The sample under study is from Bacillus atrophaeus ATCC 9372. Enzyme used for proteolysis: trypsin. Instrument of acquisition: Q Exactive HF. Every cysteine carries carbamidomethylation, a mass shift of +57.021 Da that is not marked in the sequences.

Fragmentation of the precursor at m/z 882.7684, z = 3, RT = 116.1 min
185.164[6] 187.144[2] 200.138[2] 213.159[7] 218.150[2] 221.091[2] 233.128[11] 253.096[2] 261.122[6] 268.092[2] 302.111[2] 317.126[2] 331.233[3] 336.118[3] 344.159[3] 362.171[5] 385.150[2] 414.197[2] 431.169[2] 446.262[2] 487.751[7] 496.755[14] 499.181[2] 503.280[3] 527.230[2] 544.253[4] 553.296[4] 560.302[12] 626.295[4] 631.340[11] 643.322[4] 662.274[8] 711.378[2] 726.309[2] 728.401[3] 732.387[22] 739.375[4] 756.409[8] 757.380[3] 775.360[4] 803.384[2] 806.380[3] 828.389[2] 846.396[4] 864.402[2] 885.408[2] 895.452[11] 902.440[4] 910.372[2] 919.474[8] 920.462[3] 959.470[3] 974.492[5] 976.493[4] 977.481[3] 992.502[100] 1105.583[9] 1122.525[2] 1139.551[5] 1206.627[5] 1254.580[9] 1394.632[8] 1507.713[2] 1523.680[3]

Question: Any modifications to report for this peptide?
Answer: None to report.

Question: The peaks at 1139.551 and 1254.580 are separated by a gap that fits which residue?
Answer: The residue mass of aspartate (D) is 115.027, which matches the gap of 115.029.

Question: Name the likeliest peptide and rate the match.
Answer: {"IVMGQNLYGYDWTLPYTAGGDLAK": "99%"}

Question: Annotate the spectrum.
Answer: y10 = 992.502, y8 = 732.387, y10 2+ = 496.755, y6 = 560.302, y9 = 895.452, int PY-CO = 233.128, y7 = 631.340, y11 = 1105.583, b11 = 1254.580, b7 = 756.409, b8 = 919.474, b2 = 213.159, y10-H2O 2+ = 487.751, a2 = 185.164, int PY = 261.122, y12 = 1206.627, y10-H2O = 974.492, int PYT = 362.171, b10 = 1139.551, b9 = 976.493, b7-NH3 = 739.375, b6 = 643.322, b8-NH3 = 902.440, y11 2+ = 553.296, b6-NH3 = 626.295, y3 = 331.233, b13-H2O = 1523.680, int GYD = 336.118, b9-NH3 = 959.470, int PYT-H2O = 344.159, y5 = 503.280, int DW = 302.111, int YGYD = 499.181, b10-NH3 = 1122.525, int MGQ = 317.126, int YG = 221.091, y2 = 218.150, int MGQN = 431.169, y4 = 446.262, y2-H2O = 200.138

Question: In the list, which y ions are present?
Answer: y2, y3, y4, y5, y6, y7, y8, y9, y10, y11 and y12.

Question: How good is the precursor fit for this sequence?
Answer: A theoretical m/z of 882.7685 puts the error at -0.1 ppm.

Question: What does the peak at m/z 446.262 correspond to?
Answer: m/z 446.262 is identified as y4, representing the last 4 residues (DLAK), charge 1+.